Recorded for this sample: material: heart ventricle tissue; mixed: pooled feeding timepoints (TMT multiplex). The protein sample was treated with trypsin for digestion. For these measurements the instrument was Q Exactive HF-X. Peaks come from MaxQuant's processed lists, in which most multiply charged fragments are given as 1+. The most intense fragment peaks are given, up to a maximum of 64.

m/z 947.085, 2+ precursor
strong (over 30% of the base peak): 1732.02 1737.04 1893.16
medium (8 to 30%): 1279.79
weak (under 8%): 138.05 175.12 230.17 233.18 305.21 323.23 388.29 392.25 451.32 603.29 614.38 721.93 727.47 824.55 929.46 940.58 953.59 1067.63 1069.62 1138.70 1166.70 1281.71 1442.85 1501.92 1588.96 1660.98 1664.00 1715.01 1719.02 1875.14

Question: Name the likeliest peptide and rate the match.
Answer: [TMTpro]-SK[TMTpro]ENVLYK[TMTpro]
Assignment confidence: 99%
Also possible: none

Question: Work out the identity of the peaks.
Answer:
451.32,y1
614.38,y2
727.47,y3
940.58,y5
1069.62,y6
1501.92,y7
392.25,b1
824.55,b2
953.59,b3
1067.63,b4
1166.70,b5
1279.79,b6
1442.85,b7
721.93,b7^2+
1138.70,a5
1893.16,parent
305.21,tag ion

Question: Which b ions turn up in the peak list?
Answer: b1, b2, b3, b4, b5, b6 and b7.

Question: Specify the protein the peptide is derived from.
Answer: 26S proteasome regulatory subunit 4 (PSMC1, A0A9F2R650), residues 422 to 429.